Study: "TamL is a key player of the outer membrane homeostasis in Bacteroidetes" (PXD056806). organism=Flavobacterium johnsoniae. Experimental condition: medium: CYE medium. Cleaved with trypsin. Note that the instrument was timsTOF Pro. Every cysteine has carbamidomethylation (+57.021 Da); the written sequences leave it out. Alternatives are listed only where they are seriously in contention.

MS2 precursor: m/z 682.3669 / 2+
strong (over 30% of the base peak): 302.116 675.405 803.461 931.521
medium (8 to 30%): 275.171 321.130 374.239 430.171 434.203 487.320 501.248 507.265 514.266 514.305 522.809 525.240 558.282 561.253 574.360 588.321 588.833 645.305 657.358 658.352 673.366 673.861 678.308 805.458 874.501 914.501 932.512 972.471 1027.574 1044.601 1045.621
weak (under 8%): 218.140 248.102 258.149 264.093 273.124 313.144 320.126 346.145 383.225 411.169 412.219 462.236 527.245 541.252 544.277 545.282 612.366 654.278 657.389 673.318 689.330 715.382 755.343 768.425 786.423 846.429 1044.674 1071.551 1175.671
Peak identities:
- 931.521: y(9)
- 302.116: b(3)-H2O
- 803.461: y(7)
- 675.405: y(6)
- 874.501: y(8)
- 574.360: y(5)
- 1044.601: y(10)
- 522.809: y(10)++
- 588.321: y(11)++
- 914.501: y(9)-NH3
- 374.239: y(3)
- 673.861: precursor-NH3++
- 275.171: y(2)
- 972.471: b(10)-H2O
- 487.320: y(4)
- 1027.574: y(10)-NH3
- 673.366: precursor-H2O++
- 786.423: y(7)-NH3
- 320.126: b(3)
- 258.149: y(2)-NH3
- 1071.551: b(11)-H2O
- 689.330: b(7)
- 657.389: y(6)-H2O
Possible sequences:
1. STMIGAQTSLVQK: almost certain
Modified residues: none; Calculated mass: 1362.7177 Da; Error: +1.1 ppm; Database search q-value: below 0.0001; Source protein: Aldehyde dehydrogenase (SAMN05444388_11013, A0A1M5SI97); Residues: 332-344; Order not shown by the fragments: S1-T2, Q12-K13